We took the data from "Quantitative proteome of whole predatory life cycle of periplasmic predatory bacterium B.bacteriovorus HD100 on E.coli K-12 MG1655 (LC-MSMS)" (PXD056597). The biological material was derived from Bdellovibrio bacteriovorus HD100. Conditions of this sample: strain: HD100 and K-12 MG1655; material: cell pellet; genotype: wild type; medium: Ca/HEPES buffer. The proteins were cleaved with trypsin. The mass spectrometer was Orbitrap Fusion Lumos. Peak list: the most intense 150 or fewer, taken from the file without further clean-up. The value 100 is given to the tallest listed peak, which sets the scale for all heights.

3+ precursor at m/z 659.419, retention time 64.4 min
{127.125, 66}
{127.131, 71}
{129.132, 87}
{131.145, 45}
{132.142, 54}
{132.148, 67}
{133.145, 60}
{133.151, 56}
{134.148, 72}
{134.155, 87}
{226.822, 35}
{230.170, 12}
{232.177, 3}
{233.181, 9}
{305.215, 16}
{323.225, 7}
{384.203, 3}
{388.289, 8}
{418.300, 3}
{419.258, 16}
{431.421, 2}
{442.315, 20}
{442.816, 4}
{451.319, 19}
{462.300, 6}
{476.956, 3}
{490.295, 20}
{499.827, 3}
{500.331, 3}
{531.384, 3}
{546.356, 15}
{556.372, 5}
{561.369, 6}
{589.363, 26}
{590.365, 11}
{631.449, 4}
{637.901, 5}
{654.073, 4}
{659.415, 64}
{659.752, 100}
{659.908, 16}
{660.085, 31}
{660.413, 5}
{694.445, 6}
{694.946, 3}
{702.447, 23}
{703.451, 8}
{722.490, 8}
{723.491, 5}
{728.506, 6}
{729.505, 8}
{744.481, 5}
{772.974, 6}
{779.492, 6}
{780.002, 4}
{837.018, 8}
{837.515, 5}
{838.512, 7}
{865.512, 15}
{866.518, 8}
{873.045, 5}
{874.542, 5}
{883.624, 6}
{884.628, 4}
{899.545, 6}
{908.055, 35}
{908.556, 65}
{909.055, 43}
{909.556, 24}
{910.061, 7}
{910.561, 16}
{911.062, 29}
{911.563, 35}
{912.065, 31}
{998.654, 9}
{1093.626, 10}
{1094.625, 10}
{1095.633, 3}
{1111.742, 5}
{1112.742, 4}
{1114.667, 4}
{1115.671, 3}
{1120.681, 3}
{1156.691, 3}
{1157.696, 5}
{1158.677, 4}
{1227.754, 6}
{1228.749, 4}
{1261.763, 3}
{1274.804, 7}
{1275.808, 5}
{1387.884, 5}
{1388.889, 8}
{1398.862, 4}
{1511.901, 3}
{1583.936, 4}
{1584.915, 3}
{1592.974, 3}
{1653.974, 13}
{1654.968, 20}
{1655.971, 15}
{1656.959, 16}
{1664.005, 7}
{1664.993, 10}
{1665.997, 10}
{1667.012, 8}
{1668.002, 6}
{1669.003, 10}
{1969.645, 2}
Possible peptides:
* [+304.2071]-NAVLYIDK[+304.2071]K[+304.2071] (very high)
Elemental formula: C73[13C]21H157N15[15N]6O23
Theoretical neutral mass: 1975.2288 Da
Backbone bonds with an ion: 8 of 8
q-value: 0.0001
From protein: Type I restriction enzyme endonuclease subunit (hsdR, Q6MH63)
Position in protein: 690-698
Organism: Bdellovibrio bacteriovorus
Precursor neutral mass: 1975.235 Da
Fragment assignments: reporter = 127.125, reporter = 127.131, reporter = 129.132, reporter = 131.145, reporter = 132.142, reporter = 132.148, reporter = 133.145, reporter = 133.151, reporter = 134.148, reporter = 134.155, tag ion = 305.215, b1 = 419.258, y2^2 = 442.315, y2^2+i = 442.816, y1 = 451.319, a2 = 462.300, b2 = 490.295, y3^2 = 499.827, y3^2+i = 500.331, y4^2 = 556.372, a3 = 561.369, b3 = 589.363, b3+i = 590.365, y5^2 = 637.901, prec^3 = 659.415, prec^3+i = 659.752, prec^3+2i = 660.085, y6^2 = 694.445, y6^2+i = 694.946, b4 = 702.447, b4+i = 703.451, y8^2 = 779.492, a5 = 837.515, b5 = 865.512, b5+i = 866.518, y2 = 883.624, y2+i = 884.628, y3 = 998.654, b7 = 1093.626, b7+i = 1094.625, b7+2i = 1095.633, y4 = 1111.742, y4+i = 1112.742, y5 = 1274.804, y5+i = 1275.808, y6 = 1387.884